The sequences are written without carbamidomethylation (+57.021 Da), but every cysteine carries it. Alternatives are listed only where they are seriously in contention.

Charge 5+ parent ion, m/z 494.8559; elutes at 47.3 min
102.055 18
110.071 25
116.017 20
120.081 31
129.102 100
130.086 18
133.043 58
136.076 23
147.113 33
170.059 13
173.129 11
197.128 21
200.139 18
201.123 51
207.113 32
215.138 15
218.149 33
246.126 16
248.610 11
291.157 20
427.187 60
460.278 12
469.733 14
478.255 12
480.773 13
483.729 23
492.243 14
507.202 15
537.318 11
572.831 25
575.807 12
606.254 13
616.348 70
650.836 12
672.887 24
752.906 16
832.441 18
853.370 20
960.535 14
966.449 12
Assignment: HKDDIEDICISAIKEKDIEAK
Probability correct: 99%
Elemental formula: C105H176N28O38S
Calculated monoisotopic mass: 2469.2421 Da
Error: +0.4 ppm
Share of listed intensity explained: 70%
Backbone bonds with an ion: 12 of 20
Source protein: Dynein axonemal heavy chain 8 (DNAH8, Q96JB1)
Species: Homo sapiens
Peaks accounted for:
y1-H2O: 129.10
y11(2+): 616.35
b7(2+): 427.19
immonium C(cam): 133.04
y2-NH3: 201.12
y2: 218.15
y1: 147.11
immonium H: 110.07
y10(2+): 572.83
y12(2+): 672.89
b8(2+): 483.73
b7: 853.37
y7: 832.44
immonium E: 102.06
y1-NH3: 130.09
y2-H2O: 200.14
y13(2+): 752.91
y8: 960.54
y8(2+): 480.77
b8: 966.45
y4: 460.28
y9(2+): 537.32
b4(2+): 248.61

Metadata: Organism: Homo sapiens. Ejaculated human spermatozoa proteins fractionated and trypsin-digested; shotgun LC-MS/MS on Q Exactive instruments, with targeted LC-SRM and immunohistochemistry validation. Experimental condition: material: ejaculated spermatozoa. Cleavage enzyme: trypsin. Fragmentation mode: HCD.